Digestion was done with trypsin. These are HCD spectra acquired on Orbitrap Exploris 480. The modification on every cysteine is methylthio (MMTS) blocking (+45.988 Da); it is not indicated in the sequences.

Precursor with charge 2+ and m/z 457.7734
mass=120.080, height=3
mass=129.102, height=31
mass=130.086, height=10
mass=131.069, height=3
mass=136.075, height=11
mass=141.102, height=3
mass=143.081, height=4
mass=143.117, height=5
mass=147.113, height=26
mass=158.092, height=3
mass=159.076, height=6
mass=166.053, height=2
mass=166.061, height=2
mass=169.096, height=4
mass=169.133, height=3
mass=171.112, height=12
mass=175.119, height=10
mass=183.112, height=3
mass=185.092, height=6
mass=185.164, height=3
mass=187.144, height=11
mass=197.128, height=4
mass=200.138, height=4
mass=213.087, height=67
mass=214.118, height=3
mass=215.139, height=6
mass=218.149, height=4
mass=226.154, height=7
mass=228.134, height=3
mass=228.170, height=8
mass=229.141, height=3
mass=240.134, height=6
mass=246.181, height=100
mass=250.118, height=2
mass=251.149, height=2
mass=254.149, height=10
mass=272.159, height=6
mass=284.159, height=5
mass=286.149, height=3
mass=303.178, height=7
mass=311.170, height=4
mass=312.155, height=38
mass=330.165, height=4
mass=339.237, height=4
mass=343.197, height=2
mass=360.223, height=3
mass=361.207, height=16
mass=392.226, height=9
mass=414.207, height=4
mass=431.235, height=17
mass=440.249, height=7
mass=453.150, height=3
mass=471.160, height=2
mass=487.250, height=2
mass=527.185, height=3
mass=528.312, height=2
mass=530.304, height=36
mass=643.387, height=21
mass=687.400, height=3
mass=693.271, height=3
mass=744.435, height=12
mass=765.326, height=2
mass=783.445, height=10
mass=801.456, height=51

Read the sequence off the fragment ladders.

Precursor m/z 457.7734, charge 2+, neutral mass 913.532 Da.

y series, C-terminal residue first, counted from water plus a proton (19.018):
y1 175.119: +156.101 = R
y2 303.178: +128.059 = Q
y3 431.235: +128.057 = Q
y4 530.304: +99.069 = V
y5 643.387: +113.083 = L/I
y6 744.435: +101.048 = T
y7 801.456: +57.021 = G
From the last y ion up to MH+: 113.08 = L/I

Beginning at a proton (1.007), read the b ions from the N-terminus:
b2 171.112: +170.105 = a mass that would fit A + V, or G + L/I
b3 272.159: +101.047 = T

The peptide that matches is IGTLVQQR, with a calculated mass of 913.535 Da. The steps do not tell L from I, so the letters chosen there are not shown by the ladders.

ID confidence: secure
Annotation: 801.456 = y7+ | 530.304 = y4+ | 643.387 = y5+ | 431.235 = y3+ | 744.435 = y6+ | 171.112 = b2+ | 254.149 = b3-H2O+ | 783.445 = y7-H2O+ | 175.119 = y1+ | 392.226 = y7-H2O++ | 303.178 = y2+ | 272.159 = b3+ | 143.117 = a2+ | 414.207 = y3-NH3+ | 286.149 = y2-NH3+ | 158.092 = y1-NH3+